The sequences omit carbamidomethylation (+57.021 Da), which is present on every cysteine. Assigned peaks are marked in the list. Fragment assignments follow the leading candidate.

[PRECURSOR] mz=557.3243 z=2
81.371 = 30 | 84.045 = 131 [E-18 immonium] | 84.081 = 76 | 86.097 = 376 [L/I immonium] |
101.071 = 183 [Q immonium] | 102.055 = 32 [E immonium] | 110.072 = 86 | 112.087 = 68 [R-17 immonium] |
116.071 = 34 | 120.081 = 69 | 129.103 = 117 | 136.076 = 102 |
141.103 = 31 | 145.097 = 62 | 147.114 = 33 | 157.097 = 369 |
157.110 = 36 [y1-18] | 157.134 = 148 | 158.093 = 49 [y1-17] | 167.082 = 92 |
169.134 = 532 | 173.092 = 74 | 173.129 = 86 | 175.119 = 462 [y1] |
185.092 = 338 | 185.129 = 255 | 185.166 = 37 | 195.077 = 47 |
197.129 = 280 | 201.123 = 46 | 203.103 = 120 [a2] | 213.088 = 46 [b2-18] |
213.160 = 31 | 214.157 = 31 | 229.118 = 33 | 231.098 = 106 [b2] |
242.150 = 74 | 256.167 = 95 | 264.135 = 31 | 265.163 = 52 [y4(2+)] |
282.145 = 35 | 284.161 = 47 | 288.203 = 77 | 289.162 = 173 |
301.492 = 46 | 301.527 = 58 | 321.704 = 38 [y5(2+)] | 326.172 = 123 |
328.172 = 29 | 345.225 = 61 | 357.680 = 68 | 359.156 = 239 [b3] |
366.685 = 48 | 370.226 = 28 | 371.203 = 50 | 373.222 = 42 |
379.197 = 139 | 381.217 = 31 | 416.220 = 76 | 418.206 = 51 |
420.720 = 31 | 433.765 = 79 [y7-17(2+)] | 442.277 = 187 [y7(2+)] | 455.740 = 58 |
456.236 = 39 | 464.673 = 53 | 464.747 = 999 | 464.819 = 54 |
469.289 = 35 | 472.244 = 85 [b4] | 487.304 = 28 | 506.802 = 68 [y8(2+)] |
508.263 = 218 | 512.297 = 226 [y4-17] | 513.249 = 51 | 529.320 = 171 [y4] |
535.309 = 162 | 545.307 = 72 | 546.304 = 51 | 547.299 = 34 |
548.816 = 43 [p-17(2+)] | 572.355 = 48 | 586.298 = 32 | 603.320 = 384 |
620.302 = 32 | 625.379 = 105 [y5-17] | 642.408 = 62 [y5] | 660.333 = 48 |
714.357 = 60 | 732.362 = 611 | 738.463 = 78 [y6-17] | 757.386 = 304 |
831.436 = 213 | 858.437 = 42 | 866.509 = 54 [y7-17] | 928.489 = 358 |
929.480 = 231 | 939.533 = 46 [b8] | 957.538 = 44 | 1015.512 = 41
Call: TEQLLPTRR 0.99
Modified residues: none; Theoretical neutral mass: 1112.6302 Da; Mass error: +3.4 ppm; Residues whose order the peaks leave open: P6-R8

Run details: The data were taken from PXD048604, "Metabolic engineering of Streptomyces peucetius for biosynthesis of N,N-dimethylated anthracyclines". The origin of the sample is Streptomyces peucetius subsp. caesius. The peptides come from proteins digested with trypsin. Instrument = Q Exactive HF; fragmentation = HCD.